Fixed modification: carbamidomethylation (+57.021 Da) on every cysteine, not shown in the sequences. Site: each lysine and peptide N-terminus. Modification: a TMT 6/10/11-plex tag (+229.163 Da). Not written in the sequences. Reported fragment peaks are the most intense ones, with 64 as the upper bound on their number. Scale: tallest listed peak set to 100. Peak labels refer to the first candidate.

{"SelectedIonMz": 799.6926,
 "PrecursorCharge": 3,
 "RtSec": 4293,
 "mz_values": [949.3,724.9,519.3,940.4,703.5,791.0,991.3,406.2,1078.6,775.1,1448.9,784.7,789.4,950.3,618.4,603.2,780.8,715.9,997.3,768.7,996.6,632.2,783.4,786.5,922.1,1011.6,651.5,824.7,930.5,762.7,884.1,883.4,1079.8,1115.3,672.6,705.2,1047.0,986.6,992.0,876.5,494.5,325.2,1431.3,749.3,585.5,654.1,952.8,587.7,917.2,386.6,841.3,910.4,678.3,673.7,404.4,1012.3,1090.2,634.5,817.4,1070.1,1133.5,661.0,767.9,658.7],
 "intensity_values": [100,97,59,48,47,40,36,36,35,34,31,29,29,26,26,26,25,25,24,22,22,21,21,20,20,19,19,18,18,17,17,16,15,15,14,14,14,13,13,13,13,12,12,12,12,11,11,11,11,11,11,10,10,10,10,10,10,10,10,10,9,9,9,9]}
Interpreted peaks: y3 = 406.2, y4 = 519.3, y5 = 632.2, y7 = 876.5, y8 = 991.3, y9 = 1078.6, y12 = 1448.9, y12++ = 724.9, b3 = 603.2, b4 = 789.4, b5 = 949.3, b7 = 1133.5, b9++ = 703.5, b12++ = 883.4, b14++ = 996.6, b8-H2O++ = 651.5, b5 13C = 950.3, y9 13C = 1079.8
Best match: MQNWCPSWSDDEIICAR
Posterior probability: 99%
Modifications: only the fixed ones
Chemical formula: C99[13C]4H154N27[15N]O32S3
Calculated monoisotopic mass: 2396.0551 Da
Mass error: +0.4 ppm
Explained intensity: 46%
Cleavages seen: 10 of 16
From protein: Eukaryotic translation initiation factor 2A (Eif2a, Q8BJW6)
Protein positions: 128-144
Protein's organism: Mus musculus
Precursor neutral mass: 2396.056 Da
Order not fixed by the main ion series: M1-N3, P6-S7, D11-E12, C15-R17

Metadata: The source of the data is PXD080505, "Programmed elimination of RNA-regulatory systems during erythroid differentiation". Organisms in this study: Homo sapiens and Mus musculus. Recorded for this sample: material: sorted blood reticulocytes; method: TMT multiplexed, SPS-MS3 with FAIMS; fraction: BPRP fraction 05. The sample was digested using trypsin. Fragmentation mode: CID. Expect fragment mass errors of up to 0.5 m/z.